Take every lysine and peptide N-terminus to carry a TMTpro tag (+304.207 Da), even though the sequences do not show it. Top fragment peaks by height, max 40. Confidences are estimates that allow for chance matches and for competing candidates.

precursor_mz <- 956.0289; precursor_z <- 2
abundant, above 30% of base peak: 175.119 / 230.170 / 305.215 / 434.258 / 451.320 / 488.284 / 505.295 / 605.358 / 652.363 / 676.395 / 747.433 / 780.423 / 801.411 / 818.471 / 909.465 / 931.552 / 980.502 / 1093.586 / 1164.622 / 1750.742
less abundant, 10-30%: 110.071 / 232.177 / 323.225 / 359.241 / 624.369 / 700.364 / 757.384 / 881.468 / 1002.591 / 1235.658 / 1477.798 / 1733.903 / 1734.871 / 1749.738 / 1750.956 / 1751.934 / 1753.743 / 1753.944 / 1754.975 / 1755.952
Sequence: EAFQEALAAAGD[Dehydrated]K - 90%
Theoretical neutral mass: 1910.0395 Da
Error: +2.0 ppm
Matched intensity: 63%
Backbone bonds with an ion: 11 of 12
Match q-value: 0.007
Species: Mus musculus
Measured neutral mass: 1910.043 Da
Residues whose order the peaks leave open: G11-D12
Fragment annotation: 980.502 (b6), 909.465 (b5), 434.258 (b1), 747.433 (y5), 818.471 (y6), 505.295 (b2), 1093.586 (b7), 676.395 (y4), 605.358 (y3), 1164.622 (b8), 780.423 (b4), 652.363 (b3), 931.552 (y7), 305.215 (cleaved tag), 451.320 (y1), 1002.591 (y8), 1235.658 (b9), 624.369 (a3), 881.468 (a5), 1477.798 (y12)

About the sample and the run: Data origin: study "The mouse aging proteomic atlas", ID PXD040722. Source organism: Mus musculus. Experimental condition: strain: C57BL/6J; genotype: wild type; mixed in run: ages 6, 15, 24 and 30 months. enzyme=trypsin. Spectra from Orbitrap Fusion Lumos.